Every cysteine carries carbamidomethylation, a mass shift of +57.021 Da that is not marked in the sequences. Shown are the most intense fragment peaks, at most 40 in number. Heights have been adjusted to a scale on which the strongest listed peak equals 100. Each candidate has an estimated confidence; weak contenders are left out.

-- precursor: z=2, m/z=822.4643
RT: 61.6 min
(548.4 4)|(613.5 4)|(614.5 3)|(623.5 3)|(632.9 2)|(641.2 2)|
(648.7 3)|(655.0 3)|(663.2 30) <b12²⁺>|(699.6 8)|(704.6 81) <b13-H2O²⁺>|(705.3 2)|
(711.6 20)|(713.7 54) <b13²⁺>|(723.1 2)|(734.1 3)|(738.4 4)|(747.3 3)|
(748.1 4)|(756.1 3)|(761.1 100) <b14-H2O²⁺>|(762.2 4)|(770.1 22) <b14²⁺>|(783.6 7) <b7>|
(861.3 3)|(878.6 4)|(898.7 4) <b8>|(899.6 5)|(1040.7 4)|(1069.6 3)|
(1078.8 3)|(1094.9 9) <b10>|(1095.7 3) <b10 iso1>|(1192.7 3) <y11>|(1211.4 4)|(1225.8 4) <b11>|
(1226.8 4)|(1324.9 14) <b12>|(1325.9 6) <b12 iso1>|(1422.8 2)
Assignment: RVPVFALDPVMVTIS
Reliability: confident
Other candidates: none close
Bond coverage: 8 of 14
Protein: Leucine-binding protein domain-containing protein (ACA1_109120, L8GCL7)
Order taken from the database: R1-V4, F5-L7, P9-V10

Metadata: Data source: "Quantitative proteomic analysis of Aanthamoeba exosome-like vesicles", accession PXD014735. Organism(s): Acanthamoeba castellanii. Proteins were cut into peptides with trypsin. Instrument and fragmentation method: LTQ Orbitrap, CID. MS2 resolution: low (0.5 m/z tolerance).